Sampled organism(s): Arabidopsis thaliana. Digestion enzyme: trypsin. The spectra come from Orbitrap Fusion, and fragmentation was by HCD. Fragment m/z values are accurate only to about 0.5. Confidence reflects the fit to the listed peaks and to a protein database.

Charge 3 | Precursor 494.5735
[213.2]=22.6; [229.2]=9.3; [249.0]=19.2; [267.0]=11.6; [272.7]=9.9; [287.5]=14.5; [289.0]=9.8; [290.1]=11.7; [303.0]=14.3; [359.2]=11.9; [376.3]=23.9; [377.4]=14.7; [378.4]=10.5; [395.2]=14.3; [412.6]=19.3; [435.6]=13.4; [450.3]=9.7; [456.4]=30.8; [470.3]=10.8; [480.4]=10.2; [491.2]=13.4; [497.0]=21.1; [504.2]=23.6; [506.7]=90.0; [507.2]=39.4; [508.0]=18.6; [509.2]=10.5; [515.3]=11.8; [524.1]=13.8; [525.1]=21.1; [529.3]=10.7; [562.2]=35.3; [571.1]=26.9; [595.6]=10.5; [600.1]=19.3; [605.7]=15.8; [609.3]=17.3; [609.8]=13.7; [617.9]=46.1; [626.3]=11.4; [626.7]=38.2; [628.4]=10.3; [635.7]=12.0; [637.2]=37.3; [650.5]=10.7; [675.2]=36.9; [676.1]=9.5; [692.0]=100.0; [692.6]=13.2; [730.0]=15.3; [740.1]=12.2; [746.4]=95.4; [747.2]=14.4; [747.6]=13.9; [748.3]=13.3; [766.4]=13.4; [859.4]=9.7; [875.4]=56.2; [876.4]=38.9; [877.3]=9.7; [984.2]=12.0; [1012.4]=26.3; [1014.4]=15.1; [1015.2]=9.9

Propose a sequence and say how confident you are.
VLEQHEAGNQSNR, 99%

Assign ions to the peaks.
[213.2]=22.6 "b2"; [229.2]=9.3 "?"; [249.0]=19.2 "?"; [267.0]=11.6 "?"; [272.7]=9.9 "?"; [287.5]=14.5 "?"; [289.0]=9.8 "y2"; [290.1]=11.7 "?"; [303.0]=14.3 "?"; [359.2]=11.9 "y3-NH3"; [376.3]=23.9 "y3"; [377.4]=14.7 "?"; [378.4]=10.5 "?"; [395.2]=14.3 "?"; [412.6]=19.3 "?"; [435.6]=13.4 "?"; [450.3]=9.7 "?"; [456.4]=30.8 "?"; [470.3]=10.8 "b4"; [480.4]=10.2 "?"; [491.2]=13.4 "?"; [497.0]=21.1 "?"; [504.2]=23.6 "y4"; [506.7]=90.0 "y9²⁺"; [507.2]=39.4 "?"; [508.0]=18.6 "?"; [509.2]=10.5 "?"; [515.3]=11.8 "?"; [524.1]=13.8 "?"; [525.1]=21.1 "?"; [529.3]=10.7 "?"; [562.2]=35.3 "?"; [571.1]=26.9 "y10²⁺"; [595.6]=10.5 "?"; [600.1]=19.3 "?"; [605.7]=15.8 "?"; [609.3]=17.3 "?"; [609.8]=13.7 "?"; [617.9]=46.1 "?"; [626.3]=11.4 "?"; [626.7]=38.2 "?"; [628.4]=10.3 "?"; [635.7]=12.0 "?"; [637.2]=37.3 "?"; [650.5]=10.7 "?"; [675.2]=36.9 "y6"; [676.1]=9.5 "y6+i"; [692.0]=100.0 "y12²⁺"; [692.6]=13.2 "?"; [730.0]=15.3 "?"; [740.1]=12.2 "?"; [746.4]=95.4 "y7"; [747.2]=14.4 "?"; [747.6]=13.9 "?"; [748.3]=13.3 "?"; [766.4]=13.4 "?"; [859.4]=9.7 "?"; [875.4]=56.2 "y8"; [876.4]=38.9 "y8+i"; [877.3]=9.7 "?"; [984.2]=12.0 "?"; [1012.4]=26.3 "y9"; [1014.4]=15.1 "?"; [1015.2]=9.9 "?"